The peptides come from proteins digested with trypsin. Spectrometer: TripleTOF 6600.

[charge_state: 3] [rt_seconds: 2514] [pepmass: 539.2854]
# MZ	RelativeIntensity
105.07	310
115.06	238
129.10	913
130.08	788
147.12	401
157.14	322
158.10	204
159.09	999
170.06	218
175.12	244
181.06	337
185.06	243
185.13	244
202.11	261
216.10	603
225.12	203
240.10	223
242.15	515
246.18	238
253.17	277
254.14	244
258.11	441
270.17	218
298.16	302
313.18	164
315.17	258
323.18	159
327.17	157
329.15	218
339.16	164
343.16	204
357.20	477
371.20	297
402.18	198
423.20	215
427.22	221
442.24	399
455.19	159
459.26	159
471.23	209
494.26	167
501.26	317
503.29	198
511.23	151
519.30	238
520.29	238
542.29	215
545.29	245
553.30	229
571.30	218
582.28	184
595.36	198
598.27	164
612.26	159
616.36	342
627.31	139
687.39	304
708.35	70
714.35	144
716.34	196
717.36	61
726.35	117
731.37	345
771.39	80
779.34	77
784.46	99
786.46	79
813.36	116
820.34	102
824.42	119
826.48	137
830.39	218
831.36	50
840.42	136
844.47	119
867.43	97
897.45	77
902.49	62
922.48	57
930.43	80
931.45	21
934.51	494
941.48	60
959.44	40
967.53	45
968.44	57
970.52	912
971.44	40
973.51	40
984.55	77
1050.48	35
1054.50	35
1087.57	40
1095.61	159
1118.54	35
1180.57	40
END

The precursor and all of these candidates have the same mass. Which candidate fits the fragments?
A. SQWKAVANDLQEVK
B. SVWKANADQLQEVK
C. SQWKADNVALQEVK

Pick C, SQWKADNVALQEVK. Matching b and y ions: 6 for A, 4 for B and 9 for C.

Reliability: 0.99
Explained peaks: {"129.10": "y1-H2O", "147.12": "y1", "159.09": "imm. W", "216.10": "b2", "246.18": "y2", "402.18": "b3", "503.29": "y4", "616.36": "y5", "716.34": "b6", "786.46": "y7", "813.36": "b7-NH3", "830.39": "b7"}